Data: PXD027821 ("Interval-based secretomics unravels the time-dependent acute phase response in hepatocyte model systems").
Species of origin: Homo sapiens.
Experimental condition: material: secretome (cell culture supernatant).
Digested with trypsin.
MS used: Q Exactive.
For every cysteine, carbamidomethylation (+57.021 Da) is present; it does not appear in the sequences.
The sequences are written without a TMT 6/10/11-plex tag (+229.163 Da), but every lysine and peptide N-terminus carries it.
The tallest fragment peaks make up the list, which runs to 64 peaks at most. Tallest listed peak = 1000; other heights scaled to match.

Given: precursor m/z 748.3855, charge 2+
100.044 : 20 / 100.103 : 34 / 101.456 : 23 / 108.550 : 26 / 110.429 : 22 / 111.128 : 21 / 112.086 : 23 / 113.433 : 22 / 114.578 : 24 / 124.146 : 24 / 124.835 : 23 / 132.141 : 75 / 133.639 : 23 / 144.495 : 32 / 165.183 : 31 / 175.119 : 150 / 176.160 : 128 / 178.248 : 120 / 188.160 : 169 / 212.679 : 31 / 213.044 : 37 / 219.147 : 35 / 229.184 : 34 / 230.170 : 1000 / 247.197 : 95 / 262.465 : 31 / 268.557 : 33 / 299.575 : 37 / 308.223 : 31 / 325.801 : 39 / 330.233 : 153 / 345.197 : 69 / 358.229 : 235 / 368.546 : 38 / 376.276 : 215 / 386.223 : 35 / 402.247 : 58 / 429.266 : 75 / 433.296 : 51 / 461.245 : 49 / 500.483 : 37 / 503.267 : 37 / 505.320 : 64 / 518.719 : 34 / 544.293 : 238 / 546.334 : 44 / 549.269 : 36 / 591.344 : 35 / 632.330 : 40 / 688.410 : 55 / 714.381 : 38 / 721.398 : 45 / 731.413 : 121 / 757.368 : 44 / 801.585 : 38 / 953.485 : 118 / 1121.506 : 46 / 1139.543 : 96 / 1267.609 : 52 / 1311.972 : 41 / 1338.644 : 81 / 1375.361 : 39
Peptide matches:
* QADSGSSEEK (prob. 0.99)
Modifications: only the fixed ones | Mass error: -0.2 ppm | Share of listed intensity explained: 44% | Backbone bonds with an ion: 6 of 9 | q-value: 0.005 | Neutral mass: 1494.756 Da
Assigned peaks:
- whole tag, 230.170
- a1, 330.233
- b1, 358.229
- y1, 376.276
- b2, 429.266
- y2, 505.320
- b3, 544.293
- y4, 721.398
- b6-H2O, 757.368